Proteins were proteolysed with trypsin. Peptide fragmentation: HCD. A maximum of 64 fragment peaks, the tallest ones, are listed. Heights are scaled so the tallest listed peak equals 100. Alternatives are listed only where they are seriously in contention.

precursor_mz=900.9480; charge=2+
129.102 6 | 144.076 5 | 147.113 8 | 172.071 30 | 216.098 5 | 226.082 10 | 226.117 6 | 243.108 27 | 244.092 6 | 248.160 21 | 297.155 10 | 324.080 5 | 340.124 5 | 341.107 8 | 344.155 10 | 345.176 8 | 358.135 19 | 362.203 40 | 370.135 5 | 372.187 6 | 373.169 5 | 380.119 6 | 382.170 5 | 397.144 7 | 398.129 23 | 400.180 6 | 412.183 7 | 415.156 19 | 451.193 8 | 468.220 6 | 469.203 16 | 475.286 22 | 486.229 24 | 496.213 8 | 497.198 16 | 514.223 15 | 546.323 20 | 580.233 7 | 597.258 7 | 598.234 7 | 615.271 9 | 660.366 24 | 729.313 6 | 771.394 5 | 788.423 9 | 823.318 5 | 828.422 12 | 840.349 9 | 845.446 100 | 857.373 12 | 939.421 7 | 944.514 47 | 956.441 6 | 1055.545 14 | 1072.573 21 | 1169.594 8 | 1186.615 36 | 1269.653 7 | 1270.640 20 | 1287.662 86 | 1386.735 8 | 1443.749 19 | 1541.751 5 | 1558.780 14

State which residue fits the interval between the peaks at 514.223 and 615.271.
A residue mass of 101.048, that of threonine (T), matches the observed gap of 101.048.

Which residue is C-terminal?
Lysine (K).

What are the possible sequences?
* NGADGVTNQVGQNALNTK, high

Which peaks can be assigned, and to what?
147.113  y_1
248.160  y_2
362.203  y_3
475.286  y_4
546.323  y_5
660.366  y_6
788.423  y_7
845.446  y_8
944.514  y_9
1072.573  y_10
1186.615  y_11
1287.662  y_12
1386.735  y_13
1443.749  y_14
1558.780  y_15
172.071  b_2
243.108  b_3
358.135  b_4
415.156  b_5
514.223  b_6
615.271  b_7
729.313  b_8
857.373  b_9
956.441  b_10
129.102  y_1-H2O
345.176  y_3-NH3
771.394  y_7-NH3
828.422  y_8-NH3
1055.545  y_10-NH3
1169.594  y_11-NH3
1269.653  y_12-H2O
1270.640  y_12-NH3
1541.751  y_15-NH3
226.082  b_3-NH3
340.124  b_4-H2O
341.107  b_4-NH3
397.144  b_5-H2O
398.129  b_5-NH3
496.213  b_6-H2O
497.198  b_6-NH3
597.258  b_7-H2O
840.349  b_9-NH3
939.421  b_10-NH3
144.076  a_2
486.229  a_6
216.098  internal TN
244.092  internal GAD
344.155  internal TNQ
372.187  internal GVTN
373.169  internal DGVT